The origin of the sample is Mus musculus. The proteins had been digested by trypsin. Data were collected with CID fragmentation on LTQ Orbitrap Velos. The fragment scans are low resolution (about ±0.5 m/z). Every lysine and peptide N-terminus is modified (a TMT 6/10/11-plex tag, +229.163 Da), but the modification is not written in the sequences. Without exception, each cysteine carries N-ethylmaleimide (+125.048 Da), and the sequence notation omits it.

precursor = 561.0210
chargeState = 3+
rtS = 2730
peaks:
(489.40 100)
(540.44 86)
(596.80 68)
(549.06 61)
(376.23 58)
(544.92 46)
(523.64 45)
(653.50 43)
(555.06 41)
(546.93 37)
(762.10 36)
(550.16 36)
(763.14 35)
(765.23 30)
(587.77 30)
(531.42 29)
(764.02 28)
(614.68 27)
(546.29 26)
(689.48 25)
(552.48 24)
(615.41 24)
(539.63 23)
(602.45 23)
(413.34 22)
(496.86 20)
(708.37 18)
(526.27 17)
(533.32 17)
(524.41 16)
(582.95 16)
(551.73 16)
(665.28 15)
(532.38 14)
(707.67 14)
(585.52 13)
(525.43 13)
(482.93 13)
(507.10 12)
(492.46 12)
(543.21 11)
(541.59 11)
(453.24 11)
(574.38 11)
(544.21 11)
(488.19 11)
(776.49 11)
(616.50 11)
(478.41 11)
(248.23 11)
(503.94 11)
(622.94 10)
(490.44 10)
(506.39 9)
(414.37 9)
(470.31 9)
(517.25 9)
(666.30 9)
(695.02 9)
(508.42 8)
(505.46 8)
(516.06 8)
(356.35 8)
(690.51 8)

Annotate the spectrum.
489.40 is y2; 540.44 is b8^2; 596.80 is b9^2; 376.23 is y1; 653.50 is b10^2; 555.06 is p-18^3; 689.48 is y4; 602.45 is y3; 496.86 is b7^2; 482.93 is y7^2; 453.24 is b6^2; 776.49 is y5; 490.44 is y2 isotope; 690.51 is y4 isotope

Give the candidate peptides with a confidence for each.
RIAFSTSSLLK
Estimated confidence: near certain